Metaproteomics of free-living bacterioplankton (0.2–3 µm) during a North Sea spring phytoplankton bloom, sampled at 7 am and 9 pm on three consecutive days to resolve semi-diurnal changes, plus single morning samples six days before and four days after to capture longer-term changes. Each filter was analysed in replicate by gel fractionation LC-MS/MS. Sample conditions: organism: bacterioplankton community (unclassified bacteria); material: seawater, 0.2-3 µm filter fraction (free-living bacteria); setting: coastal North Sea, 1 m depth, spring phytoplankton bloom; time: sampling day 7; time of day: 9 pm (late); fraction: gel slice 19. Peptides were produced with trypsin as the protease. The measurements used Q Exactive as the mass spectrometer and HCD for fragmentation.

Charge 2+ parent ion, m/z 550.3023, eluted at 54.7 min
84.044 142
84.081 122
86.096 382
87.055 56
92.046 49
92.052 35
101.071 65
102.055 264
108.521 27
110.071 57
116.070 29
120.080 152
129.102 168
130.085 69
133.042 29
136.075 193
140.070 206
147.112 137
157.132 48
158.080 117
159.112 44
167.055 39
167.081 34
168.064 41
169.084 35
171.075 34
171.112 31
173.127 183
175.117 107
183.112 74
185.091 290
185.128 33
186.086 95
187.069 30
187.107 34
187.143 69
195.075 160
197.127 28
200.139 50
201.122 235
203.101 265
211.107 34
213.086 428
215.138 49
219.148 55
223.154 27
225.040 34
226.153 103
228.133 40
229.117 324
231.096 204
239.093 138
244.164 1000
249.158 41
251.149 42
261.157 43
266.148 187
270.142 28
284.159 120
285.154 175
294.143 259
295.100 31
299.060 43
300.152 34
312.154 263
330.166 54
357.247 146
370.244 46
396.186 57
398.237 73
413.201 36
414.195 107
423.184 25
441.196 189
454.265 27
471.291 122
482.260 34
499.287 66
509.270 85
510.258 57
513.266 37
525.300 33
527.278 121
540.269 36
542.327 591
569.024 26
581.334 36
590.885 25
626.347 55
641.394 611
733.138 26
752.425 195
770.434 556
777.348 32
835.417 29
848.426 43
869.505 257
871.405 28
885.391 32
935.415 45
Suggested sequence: ETVEVANLPK
ID confidence: 0.99
Calculated mass: 1098.5921 Da
Precursor mass error: -1.9 ppm
Matched intensity: 66%
Bond coverage: 8 of 9
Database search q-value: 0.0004
Precursor neutral mass: 1098.590 Da
Order taken from the database: E1-T2
Fragment matches:
m/z 84.044: immonium E-H2O
m/z 84.081: immonium K-NH3
m/z 86.096: immonium L/I
m/z 87.055: immonium N
m/z 102.055: a1
m/z 129.102: y1-H2O
m/z 130.085: y1-NH3
m/z 147.112: y1
m/z 171.112: internal VA
m/z 173.127: internal TV-CO
m/z 183.112: internal TV-H2O
m/z 186.086: internal AN
m/z 200.139: internal NL-CO
m/z 201.122: internal TV
m/z 203.101: a2
m/z 211.107: internal VE-H2O
m/z 213.086: b2-H2O
m/z 226.153: y2-H2O
m/z 228.133: internal NL
m/z 229.117: internal VE
m/z 231.096: b2
m/z 244.164: y2
m/z 285.154: internal VAN
m/z 300.152: internal EVA
m/z 312.154: b3-H2O
m/z 330.166: b3
m/z 357.247: y3
m/z 398.237: internal VANL
m/z 414.195: internal EVAN
m/z 441.196: b4-H2O
m/z 454.265: y4-NH3
m/z 471.291: y4
m/z 525.300: y5-NH3
m/z 540.269: b5-H2O
m/z 542.327: y5
m/z 641.394: y6
m/z 752.425: y7-H2O
m/z 770.434: y7
m/z 869.505: y8